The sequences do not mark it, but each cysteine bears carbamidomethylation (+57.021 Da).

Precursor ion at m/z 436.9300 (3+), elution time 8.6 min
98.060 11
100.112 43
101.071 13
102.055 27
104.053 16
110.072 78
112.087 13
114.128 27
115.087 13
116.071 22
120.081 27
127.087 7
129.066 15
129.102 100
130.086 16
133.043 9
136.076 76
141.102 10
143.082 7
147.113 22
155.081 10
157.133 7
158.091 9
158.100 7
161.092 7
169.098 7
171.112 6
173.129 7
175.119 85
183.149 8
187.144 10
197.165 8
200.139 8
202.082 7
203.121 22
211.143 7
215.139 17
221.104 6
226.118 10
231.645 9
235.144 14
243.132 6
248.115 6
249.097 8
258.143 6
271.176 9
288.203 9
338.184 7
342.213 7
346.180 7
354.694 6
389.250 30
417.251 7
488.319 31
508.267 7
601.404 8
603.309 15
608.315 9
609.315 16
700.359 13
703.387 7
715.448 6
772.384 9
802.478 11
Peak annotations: y1 +R (175.119), y2 +L (288.203), y3 +T (389.250), y4 +V (488.319), y5 +I (601.404), y6 +N (715.448), y7 +S (802.478), b6++ (354.694), y1-NH3 (158.091), y2-NH3 (271.176), b6-NH3++ (346.180), imm. Q (101.071), imm. H (110.072), imm. R-NH3 (112.087)
Interpretation: KIQHSNIVTLR
Confidence in the match: 99%
Mods: none
Formula: C57H101N19O16
Error: +0.6 ppm
Share of listed intensity explained: 30%
Bonds covered: 7 of 10
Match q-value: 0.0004
Source protein: PAN2-PAN3 deadenylation complex subunit Pan3 (Pan3, Q640Q5)
Organism: Mus musculus

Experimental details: The analysed material came from Mus musculus. Sample conditions: extract: DDX6 immunoprecipitation. Digestion was done with trypsin. Instrument: Q Exactive HF; fragmentation: HCD.